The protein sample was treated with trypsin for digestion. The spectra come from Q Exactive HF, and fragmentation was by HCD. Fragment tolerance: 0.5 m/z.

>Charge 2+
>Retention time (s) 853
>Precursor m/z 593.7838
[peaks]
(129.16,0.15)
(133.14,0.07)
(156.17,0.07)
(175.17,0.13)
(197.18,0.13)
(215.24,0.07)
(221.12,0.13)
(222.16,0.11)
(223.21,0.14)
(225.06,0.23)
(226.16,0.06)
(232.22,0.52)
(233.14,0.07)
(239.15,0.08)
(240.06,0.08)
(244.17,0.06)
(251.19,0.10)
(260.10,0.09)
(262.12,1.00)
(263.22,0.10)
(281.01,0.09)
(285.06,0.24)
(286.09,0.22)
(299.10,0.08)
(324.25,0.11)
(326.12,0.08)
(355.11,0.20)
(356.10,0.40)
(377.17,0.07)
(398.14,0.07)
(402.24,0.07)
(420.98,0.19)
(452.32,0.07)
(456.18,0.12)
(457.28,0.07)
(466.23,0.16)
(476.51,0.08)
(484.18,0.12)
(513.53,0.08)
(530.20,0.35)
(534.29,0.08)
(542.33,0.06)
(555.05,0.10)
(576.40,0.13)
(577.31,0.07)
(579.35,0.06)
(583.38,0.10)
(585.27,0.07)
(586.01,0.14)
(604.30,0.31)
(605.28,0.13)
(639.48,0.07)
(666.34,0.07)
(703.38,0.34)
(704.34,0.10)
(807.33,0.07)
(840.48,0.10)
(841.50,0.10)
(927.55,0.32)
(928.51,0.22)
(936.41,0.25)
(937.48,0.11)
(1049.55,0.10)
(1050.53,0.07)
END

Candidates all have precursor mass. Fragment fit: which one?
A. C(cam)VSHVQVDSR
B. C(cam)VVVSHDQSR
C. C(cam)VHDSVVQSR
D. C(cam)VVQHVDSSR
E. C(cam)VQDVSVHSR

A, C(cam)VSHVQVDSR.

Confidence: 0.99
Fragment assignments: 175.17 y1 | 262.12 y2 | 377.17 y3 | 604.30 y5 | 703.38 y6 | 840.48 y7 | 420.98 y7++ | 927.55 y8 | 260.10 b2 | 484.18 b4 | 583.38 b5 | 356.10 b6++ | 244.17 y2-H2O | 466.23 b4-H2O | 133.14 a1 | 232.22 a2 | 456.18 a4 | 605.28 y5 isotope | 704.34 y6 isotope | 928.51 y8 isotope